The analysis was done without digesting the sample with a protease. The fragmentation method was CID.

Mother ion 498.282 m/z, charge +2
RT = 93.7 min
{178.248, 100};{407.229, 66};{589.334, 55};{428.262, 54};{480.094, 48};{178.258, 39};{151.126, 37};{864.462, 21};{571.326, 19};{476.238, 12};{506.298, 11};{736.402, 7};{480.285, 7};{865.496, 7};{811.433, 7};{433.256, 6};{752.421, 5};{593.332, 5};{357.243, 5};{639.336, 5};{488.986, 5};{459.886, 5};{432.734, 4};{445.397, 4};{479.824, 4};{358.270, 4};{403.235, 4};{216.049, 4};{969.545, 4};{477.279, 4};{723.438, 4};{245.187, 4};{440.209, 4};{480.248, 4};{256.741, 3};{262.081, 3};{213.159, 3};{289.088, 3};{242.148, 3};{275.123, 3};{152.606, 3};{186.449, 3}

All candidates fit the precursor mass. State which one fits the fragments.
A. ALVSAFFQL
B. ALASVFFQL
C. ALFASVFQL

Candidate C.

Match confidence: very high, 99%
Peaks accounted for: y3 = 407.229, b6 = 589.334, b8 = 864.462, b6-H2O = 571.326, y4 = 506.298, b7 = 736.402, y7 = 811.433, y5 = 593.332, b4 = 403.235, y2-H2O = 242.148